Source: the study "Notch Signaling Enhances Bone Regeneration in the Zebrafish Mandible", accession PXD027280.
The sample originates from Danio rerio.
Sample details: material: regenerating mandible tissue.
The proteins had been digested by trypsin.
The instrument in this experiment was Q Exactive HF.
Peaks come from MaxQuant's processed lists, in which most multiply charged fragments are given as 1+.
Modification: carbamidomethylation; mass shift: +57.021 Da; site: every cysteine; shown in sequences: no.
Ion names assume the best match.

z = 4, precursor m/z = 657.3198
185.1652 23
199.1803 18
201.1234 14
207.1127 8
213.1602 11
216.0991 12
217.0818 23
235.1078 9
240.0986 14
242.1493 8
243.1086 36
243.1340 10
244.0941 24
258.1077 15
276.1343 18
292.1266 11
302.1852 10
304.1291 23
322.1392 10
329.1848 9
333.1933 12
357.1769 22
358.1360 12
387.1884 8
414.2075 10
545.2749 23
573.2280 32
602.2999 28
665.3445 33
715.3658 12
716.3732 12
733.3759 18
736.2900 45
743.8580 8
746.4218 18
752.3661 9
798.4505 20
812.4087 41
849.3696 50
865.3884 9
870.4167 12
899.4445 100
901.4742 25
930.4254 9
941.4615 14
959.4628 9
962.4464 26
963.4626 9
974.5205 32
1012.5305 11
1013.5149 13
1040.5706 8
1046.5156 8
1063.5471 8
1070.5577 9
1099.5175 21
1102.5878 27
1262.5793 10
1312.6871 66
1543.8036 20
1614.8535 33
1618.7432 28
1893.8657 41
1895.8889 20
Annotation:
mz,ion
849.3696,y7
736.2900,y6
1893.8657,y15
243.1086,y2
573.2280,y5
1618.7432,y13
602.2999,b7-H2O
962.4464,y8
304.1291,int GTY-H2O
545.2749,b6-H2O
357.1769,int DQL
1099.5175,y9
733.3759,b8
358.1360,y3
715.3658,b8-H2O
292.1266,int YAG
322.1392,int GTY
1262.5793,y10
865.3884,y14-NH3^2+
329.1848,b4
752.3661,y12^2+
743.8580,y12-NH3^2+
242.1493,int AGI
Putative peptide: AVGTYAGIFQDQLYHILYSQDSH, probability 0.99
PTMs: none
Chemical formula: C120H172N30O37
Theoretical neutral mass: 2625.2500 Da
Mass error: +0.0 ppm
Explained intensity: 38%
Cleavages seen: 12 of 22
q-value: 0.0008
Protein match: Apolipoprotein C-II (apoc2, E9QEQ1)
Position in protein: 78-100
Neutral mass: 2625.250 Da
Order not shown by the fragments: A1-T4, Y5-I8, F9-Q10, Q12-L13, S19-Q20, S22-H23